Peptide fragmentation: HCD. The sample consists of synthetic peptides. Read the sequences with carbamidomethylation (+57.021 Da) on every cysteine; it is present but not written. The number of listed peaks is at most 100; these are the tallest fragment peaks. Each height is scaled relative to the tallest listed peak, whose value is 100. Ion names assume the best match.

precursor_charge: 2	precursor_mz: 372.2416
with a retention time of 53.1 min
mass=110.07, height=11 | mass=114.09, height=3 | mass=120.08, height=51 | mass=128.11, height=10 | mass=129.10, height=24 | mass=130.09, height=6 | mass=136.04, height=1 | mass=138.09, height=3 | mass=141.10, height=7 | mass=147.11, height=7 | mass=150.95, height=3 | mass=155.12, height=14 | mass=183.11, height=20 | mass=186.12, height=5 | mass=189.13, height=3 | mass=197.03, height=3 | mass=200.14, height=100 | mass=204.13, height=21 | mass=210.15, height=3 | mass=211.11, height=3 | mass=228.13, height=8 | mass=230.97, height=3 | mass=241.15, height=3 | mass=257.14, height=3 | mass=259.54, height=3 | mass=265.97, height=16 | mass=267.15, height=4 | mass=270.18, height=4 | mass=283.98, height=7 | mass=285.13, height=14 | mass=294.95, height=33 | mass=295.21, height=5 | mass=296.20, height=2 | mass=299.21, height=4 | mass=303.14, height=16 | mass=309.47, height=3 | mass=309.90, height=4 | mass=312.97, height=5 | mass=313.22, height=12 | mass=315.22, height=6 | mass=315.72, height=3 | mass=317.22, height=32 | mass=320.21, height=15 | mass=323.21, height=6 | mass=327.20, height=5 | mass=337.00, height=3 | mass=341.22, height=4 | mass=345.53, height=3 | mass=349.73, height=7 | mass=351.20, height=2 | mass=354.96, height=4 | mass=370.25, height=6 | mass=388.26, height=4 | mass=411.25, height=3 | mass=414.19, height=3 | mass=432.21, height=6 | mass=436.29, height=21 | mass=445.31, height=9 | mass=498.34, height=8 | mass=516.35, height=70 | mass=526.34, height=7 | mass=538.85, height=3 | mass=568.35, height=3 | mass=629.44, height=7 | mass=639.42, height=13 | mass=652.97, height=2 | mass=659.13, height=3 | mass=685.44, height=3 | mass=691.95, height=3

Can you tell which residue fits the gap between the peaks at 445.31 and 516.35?
Gap of 71.04 observed, consistent with residue mass 71.04 for alanine (A).

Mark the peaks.
a_2	200.14
y_5	516.35
y_3	317.22
y_1-H2O	129.10
y_2	204.13
int(IAK)	313.22
y_4	445.31
b_2	228.13
y_6	629.44
y_1	147.11
y_1-NH3	130.09
y_6++	315.22
int(AKLG)	370.25
y_2-H2O	186.12
y_3-H2O	299.21
b_2-NH3	211.11

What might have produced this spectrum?
NIAKLGK, 99%